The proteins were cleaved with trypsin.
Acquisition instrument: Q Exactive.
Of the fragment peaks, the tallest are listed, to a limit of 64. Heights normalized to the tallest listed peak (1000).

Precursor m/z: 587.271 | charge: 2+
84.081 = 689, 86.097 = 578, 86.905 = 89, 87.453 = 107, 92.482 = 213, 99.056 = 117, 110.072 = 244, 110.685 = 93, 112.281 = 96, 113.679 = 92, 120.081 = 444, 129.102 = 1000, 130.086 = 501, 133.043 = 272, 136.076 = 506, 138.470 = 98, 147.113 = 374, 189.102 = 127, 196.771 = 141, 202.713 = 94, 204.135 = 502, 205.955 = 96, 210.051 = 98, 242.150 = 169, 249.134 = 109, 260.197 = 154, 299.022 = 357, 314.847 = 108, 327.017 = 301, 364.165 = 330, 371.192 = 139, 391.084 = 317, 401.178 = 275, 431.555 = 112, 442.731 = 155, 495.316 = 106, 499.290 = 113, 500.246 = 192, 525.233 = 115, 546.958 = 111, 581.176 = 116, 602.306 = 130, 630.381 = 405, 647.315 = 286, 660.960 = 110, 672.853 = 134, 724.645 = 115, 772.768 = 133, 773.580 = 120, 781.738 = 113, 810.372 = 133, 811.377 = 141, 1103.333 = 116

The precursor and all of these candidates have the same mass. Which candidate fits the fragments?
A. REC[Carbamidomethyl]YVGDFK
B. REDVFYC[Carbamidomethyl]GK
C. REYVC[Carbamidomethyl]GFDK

Choose B, REDVFYC[Carbamidomethyl]GK. Matched b and y ions by option: 1 for A, 7 for B and 1 for C.

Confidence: secure, 99%
Matched peaks:
84.081 → Imm-K-NH3
120.081 → Imm-F
129.102 → y(1)-H2O
130.086 → y(1)-NH3
133.043 → Imm-C(cam)
136.076 → Imm-Y
147.113 → y(1)
204.135 → y(2)
364.165 → y(3)
401.178 → b(3)
500.246 → b(4)
525.233 → int(DVFY)
647.315 → b(5)
810.372 → b(6)